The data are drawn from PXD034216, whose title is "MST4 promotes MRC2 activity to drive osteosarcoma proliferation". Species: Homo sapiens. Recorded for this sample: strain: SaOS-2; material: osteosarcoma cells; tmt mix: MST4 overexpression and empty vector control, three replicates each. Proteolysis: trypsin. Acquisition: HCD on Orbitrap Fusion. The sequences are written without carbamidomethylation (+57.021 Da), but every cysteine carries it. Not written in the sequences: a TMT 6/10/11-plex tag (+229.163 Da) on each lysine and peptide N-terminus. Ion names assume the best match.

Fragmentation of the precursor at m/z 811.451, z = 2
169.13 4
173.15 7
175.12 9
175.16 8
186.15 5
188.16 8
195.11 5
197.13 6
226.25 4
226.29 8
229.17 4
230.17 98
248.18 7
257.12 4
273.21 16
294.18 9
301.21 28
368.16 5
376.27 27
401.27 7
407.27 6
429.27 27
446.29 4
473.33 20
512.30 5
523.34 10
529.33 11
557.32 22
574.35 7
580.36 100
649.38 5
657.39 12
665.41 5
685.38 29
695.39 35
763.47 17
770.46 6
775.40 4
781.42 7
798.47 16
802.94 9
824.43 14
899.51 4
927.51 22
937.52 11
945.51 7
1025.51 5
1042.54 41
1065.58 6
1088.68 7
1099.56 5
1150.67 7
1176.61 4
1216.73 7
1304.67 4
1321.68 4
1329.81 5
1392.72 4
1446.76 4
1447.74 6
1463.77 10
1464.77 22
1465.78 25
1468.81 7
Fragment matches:
whole tag 230.17
internal QQ 257.12
a1 273.21
b1 301.21
y1 376.27
a2 401.27
b2 429.27
y2 523.34
a3 529.33
b3 557.32
y3 580.36
a4 657.39
b4 685.38
y4 695.39
b5 798.47
precursor-NH3(2+) 802.94
y5 824.43
a6 899.51
b6 927.51
y6 937.52
b7-NH3 1025.51
b7 1042.54
y7 1065.58
b8 1099.56
y8-NH3 1176.61
y9-NH3 1304.67
y9 1321.68
Sequence: AQQQLEN(+0.98)GFK
Certainty: secure, 99%
Competing matches: none
Mods: deamidation on N7
Theoretical neutral mass: 1620.8877 Da
Bond coverage: 9 of 9
Source protein: Cdc42-interacting protein 4 (TRIP10, Q15642)
Precursor neutral mass: 1620.887 Da
Order not shown by the fragments: none